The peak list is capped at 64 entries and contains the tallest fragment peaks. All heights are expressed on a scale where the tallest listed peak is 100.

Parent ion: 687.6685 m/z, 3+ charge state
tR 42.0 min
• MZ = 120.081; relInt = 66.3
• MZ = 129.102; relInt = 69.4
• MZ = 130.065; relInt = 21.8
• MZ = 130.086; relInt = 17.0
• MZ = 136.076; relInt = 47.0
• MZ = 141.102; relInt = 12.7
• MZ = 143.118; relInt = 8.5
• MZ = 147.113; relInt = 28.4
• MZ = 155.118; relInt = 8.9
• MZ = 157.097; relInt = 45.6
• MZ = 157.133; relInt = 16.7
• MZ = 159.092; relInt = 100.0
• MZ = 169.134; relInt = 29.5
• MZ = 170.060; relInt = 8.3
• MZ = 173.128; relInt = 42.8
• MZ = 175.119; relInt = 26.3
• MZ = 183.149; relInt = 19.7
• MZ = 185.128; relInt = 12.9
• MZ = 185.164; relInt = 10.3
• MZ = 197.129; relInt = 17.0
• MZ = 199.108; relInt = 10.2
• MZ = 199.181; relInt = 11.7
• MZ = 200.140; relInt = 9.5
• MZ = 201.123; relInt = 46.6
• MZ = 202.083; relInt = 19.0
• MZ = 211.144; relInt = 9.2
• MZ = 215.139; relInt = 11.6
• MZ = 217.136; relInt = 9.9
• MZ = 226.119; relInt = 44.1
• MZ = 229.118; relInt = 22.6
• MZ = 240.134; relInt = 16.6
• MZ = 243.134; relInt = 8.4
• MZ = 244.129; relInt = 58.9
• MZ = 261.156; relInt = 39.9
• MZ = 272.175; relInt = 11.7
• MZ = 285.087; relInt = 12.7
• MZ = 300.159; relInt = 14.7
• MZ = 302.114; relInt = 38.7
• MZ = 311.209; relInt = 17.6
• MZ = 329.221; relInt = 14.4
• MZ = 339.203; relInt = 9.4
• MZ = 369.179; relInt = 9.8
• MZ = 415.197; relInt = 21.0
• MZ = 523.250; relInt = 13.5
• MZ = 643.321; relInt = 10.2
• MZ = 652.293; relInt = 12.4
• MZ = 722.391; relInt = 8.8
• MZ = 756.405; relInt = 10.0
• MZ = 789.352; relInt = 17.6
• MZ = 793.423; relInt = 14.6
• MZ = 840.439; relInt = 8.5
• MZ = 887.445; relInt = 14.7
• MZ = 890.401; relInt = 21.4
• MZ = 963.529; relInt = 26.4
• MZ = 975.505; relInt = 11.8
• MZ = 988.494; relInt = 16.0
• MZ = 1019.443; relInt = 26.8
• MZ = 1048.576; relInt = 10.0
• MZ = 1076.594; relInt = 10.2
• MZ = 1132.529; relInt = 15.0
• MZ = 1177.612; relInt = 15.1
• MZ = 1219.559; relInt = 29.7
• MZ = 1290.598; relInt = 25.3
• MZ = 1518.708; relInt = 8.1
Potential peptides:
#1 VGSLWDLASIETHEFDNK - 99%
Theoretical neutral mass: 2059.9851 Da; Mass error: -0.7 ppm; Intensity explained: 62%; Bond coverage: 13 of 17; Residues the ladder does not order: V1-G2, L4-W5, D6-L7, F15-D16
What each peak is: imm. F (120.081), a2 (129.102), y1-NH3 (130.086), y1 (147.113), b2 (157.097), internal LA-CO (157.133), imm. W (159.092), internal SL-CO (173.128), internal LA (185.128), internal SL (201.123), internal IE-CO (215.139), b3-H2O (226.119), internal DL (229.118), internal IE (243.134), b3 (244.129), y2 (261.156), internal WD (302.114), b4-H2O (339.203), internal LWD (415.197), y4 (523.250), y5 (652.293), y6 (789.352), y7 (890.401), y8 (1019.443), y9 (1132.529), y10 (1219.559), y11 (1290.598), y13 (1518.708)

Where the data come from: enzyme=trypsin. Instrument and fragmentation method: Q Exactive HF, HCD.